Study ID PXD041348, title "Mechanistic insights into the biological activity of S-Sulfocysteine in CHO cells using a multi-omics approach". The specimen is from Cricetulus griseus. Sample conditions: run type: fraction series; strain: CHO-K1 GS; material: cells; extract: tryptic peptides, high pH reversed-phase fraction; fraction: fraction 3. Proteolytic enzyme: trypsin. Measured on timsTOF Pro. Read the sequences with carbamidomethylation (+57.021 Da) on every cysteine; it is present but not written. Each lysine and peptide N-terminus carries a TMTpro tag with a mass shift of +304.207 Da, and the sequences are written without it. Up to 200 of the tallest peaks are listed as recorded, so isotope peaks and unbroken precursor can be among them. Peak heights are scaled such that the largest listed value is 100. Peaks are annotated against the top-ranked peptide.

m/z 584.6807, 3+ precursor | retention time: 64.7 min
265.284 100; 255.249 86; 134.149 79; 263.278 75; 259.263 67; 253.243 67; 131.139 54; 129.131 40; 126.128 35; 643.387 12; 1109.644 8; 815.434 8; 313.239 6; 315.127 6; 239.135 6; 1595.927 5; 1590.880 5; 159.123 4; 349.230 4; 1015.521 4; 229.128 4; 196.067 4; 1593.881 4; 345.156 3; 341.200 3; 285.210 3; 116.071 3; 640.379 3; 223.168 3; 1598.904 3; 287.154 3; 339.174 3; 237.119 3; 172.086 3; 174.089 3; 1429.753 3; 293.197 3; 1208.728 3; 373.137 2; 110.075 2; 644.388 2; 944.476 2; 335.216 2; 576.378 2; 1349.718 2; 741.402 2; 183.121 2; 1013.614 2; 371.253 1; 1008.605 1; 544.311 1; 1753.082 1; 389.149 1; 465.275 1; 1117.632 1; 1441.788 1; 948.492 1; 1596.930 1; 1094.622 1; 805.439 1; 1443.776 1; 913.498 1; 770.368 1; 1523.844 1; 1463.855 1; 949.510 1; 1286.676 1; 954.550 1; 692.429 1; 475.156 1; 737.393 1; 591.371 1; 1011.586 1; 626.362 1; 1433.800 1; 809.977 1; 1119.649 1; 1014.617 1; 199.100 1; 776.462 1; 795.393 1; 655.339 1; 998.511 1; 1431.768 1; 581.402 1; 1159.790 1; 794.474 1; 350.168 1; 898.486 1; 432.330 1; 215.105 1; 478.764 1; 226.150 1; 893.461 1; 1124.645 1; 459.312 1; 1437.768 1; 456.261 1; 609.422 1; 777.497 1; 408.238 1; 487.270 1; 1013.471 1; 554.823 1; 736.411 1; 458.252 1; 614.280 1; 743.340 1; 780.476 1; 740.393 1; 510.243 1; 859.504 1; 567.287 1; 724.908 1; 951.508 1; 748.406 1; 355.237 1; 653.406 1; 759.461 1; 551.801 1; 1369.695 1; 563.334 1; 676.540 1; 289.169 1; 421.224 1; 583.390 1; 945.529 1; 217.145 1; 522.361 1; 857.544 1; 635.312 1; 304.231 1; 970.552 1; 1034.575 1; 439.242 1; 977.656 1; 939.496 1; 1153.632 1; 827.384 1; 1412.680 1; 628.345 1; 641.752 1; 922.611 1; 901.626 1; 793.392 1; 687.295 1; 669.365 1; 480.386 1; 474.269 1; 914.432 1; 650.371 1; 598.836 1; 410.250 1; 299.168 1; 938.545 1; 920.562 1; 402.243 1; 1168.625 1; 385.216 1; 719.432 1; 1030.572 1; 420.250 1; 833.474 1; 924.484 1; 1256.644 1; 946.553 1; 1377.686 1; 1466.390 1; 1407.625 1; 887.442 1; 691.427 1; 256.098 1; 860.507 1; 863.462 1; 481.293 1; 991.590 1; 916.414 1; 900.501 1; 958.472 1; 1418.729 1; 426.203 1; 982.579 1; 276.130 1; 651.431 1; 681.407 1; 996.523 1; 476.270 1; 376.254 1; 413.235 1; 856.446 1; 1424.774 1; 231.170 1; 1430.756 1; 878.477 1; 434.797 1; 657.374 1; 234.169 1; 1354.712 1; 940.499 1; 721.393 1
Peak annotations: 126.13 -> reporter ion, 129.13 -> reporter ion, 131.14 -> reporter ion, 134.15 -> reporter ion, 339.17 -> y(10)+++, 385.22 -> y(3)-NH3, 402.24 -> y(3), 456.26 -> y(4)-NH3, 544.31 -> y(5), 626.36 -> y(6)-NH3, 640.38 -> b(7)++, 643.39 -> y(6), 644.39 -> y(6) isotope, 740.39 -> y(7)-H2O, 815.43 -> y(8), 920.56 -> b(3)-NH3, 944.48 -> y(9), 1015.52 -> y(10), 1109.64 -> b(5), 1208.73 -> b(6), 1463.86 -> b(9)
Candidate sequences: {"KAEGDVAALNR": 0.90}
Elemental formula: C63[13C]14H132N18[15N]4O23; Calculated mass: 1751.0187 Da; Matched intensity: 31%; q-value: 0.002; Protein match: Tropomyosin 4 (Tpm4, A0A8C2QIX5); Location: 44-54; Order taken from the database: G4-D5, N10-R11